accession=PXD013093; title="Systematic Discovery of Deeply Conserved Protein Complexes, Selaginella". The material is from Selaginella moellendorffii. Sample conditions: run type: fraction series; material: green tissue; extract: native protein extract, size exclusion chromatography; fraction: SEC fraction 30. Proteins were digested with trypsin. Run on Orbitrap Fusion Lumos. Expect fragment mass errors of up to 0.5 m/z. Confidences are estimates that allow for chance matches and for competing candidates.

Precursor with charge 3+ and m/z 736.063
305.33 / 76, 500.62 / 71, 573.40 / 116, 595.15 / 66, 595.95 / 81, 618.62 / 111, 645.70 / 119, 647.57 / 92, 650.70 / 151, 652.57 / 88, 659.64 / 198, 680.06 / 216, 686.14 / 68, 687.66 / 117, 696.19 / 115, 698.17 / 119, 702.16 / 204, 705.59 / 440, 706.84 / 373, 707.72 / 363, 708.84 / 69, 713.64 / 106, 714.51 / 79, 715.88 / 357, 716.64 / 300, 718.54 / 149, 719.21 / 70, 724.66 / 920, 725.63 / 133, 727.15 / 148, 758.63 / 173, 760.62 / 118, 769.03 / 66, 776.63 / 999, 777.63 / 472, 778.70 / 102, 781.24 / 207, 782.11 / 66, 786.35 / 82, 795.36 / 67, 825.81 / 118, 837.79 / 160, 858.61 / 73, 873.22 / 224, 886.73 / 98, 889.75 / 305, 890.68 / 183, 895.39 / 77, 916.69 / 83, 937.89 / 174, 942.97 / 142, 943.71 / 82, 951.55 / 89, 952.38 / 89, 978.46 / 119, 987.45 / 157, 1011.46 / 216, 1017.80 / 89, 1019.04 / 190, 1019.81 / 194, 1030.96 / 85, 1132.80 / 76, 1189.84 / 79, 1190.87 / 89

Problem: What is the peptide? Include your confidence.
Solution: GKPNTFIGTTGDQIASSLLASK
Probability: 99%
Alternative assignments: none close

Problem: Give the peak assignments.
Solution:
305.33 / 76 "y3", 500.62 / 71 "n/a", 573.40 / 116 "n/a", 595.15 / 66 "n/a", 595.95 / 81 "n/a", 618.62 / 111 "y6", 645.70 / 119 "n/a", 647.57 / 92 "n/a", 650.70 / 151 "b13-H2O^2+", 652.57 / 88 "n/a", 659.64 / 198 "b13^2+", 680.06 / 216 "n/a", 686.14 / 68 "n/a", 687.66 / 117 "n/a", 696.19 / 115 "n/a", 698.17 / 119 "n/a", 702.16 / 204 "n/a", 705.59 / 440 "y7", 706.84 / 373 "n/a", 707.72 / 363 "n/a", 708.84 / 69 "n/a", 713.64 / 106 "n/a", 714.51 / 79 "n/a", 715.88 / 357 "b14^2+", 716.64 / 300 "n/a", 718.54 / 149 "n/a", 719.21 / 70 "n/a", 724.66 / 920 "n/a", 725.63 / 133 "n/a", 727.15 / 148 "n/a", 758.63 / 173 "b7 or y8-H2O", 760.62 / 118 "n/a", 769.03 / 66 "n/a", 776.63 / 999 "y8", 777.63 / 472 "y8 isotope", 778.70 / 102 "n/a", 781.24 / 207 "n/a", 782.11 / 66 "n/a", 786.35 / 82 "n/a", 795.36 / 67 "b16^2+", 825.81 / 118 "n/a", 837.79 / 160 "n/a", 858.61 / 73 "n/a", 873.22 / 224 "n/a", 886.73 / 98 "n/a", 889.75 / 305 "y9", 890.68 / 183 "y9 isotope", 895.39 / 77 "b18^2+", 916.69 / 83 "b9", 937.89 / 174 "n/a", 942.97 / 142 "n/a", 943.71 / 82 "n/a", 951.55 / 89 "b19^2+", 952.38 / 89 "n/a", 978.46 / 119 "n/a", 987.45 / 157 "b20^2+", 1011.46 / 216 "y20^2+", 1017.80 / 89 "y10 or b10", 1019.04 / 190 "n/a", 1019.81 / 194 "n/a", 1030.96 / 85 "b21^2+", 1132.80 / 76 "y11", 1189.84 / 79 "n/a", 1190.87 / 89 "n/a"

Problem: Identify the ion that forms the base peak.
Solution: The ion y8 gives the peak at m/z 776.63; it corresponds to the last 8 residues (ASSLLASK), charge 1+.

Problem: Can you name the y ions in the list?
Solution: y3, y6, y7, y8, y9, y11 and y20.